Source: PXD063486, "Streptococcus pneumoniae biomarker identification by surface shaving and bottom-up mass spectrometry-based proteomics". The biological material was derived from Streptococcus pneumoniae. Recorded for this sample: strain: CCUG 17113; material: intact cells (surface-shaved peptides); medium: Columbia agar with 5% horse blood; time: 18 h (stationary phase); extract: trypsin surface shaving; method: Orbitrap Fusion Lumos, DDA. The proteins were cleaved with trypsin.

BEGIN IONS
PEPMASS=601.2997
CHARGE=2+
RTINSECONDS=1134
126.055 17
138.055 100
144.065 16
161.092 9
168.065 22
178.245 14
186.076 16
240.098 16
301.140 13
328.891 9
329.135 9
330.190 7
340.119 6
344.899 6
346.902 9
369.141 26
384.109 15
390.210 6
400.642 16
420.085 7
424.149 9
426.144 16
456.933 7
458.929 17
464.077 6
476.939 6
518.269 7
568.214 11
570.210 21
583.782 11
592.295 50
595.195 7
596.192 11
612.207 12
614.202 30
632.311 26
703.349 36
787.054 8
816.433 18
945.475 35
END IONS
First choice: QQELANQSQR
Probability correct: 99%
Mods: none; Cleavages seen: 6 of 9; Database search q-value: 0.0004; From protein: Cell division protein SepF (sepF, P0CB77); Protein positions: 66-75; Precursor neutral mass: 1200.585 Da
Peak identities: {"240.098": "b2-NH3+", "369.141": "b3-NH3+", "390.210": "y3+", "518.269": "y4+", "592.295": "parent-H2O++", "632.311": "y5+", "703.349": "y6+", "816.433": "y7+", "945.475": "y8+"}